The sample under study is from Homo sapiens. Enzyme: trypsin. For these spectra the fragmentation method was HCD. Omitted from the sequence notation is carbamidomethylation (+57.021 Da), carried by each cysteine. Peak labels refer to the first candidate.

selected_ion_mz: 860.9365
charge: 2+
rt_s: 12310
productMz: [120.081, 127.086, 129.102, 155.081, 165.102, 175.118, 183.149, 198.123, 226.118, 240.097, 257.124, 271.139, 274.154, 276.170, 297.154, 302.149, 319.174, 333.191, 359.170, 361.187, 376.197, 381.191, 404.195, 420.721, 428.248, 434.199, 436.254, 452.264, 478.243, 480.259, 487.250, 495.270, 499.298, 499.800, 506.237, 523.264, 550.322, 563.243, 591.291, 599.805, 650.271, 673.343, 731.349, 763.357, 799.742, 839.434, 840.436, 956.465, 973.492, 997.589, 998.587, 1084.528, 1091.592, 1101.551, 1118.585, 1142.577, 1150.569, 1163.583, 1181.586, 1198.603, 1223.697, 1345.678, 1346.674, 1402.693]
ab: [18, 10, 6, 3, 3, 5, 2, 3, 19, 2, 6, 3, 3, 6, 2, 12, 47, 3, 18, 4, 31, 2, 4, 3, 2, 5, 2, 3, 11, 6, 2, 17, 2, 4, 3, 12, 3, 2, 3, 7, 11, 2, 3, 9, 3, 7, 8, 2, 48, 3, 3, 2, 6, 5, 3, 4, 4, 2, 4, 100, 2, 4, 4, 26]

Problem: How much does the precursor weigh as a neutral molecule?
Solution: 1719.858 Da. Working: subtract the proton mass 1.00728 from the m/z, then multiply by 2.

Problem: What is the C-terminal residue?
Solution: It is arginine (R).

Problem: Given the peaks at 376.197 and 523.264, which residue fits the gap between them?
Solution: Gap of 147.067 observed, consistent with residue mass 147.068 for phenylalanine (F).

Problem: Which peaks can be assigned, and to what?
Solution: y1 = 175.118; y4 = 434.199; y5 = 563.243; y6 = 650.271; y7 = 763.357; y9 = 973.492; y9++ = 487.250; y10 = 1101.551; y11 = 1198.603; y11++ = 599.805; y12 = 1345.678; y12++ = 673.343; b2 = 319.174; b3 = 376.197; b4 = 523.264; b12 = 1402.693; y9-NH3 = 956.465; y9-H2O++ = 478.243; y10-NH3 = 1084.528; y11-NH3 = 1181.586; y11-NH3++ = 591.291; b2-NH3 = 302.149; b3-NH3 = 359.170; b4-NH3 = 506.237; b6-NH3 = 731.349; a4 = 495.270; internal PQ-CO = 198.123; internal PQ = 226.118; internal KGF = 333.191; internal PQPI = 436.254; imm F = 120.081; y12 iso1 = 1346.674

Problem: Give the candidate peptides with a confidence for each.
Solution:
1. (+43.01)-FKGFPQPILSEDGSR [99%]

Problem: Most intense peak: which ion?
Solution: Peak m/z 1198.603 -> y11: the last 11 residues (PQPILSEDGSR), charge 1+.

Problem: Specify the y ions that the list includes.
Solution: y1, y4, y5, y6, y7, y9, y10, y11 and y12.

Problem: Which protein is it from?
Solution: Myoferlin (MYOF, Q9NZM1), residues 1683 to 1697.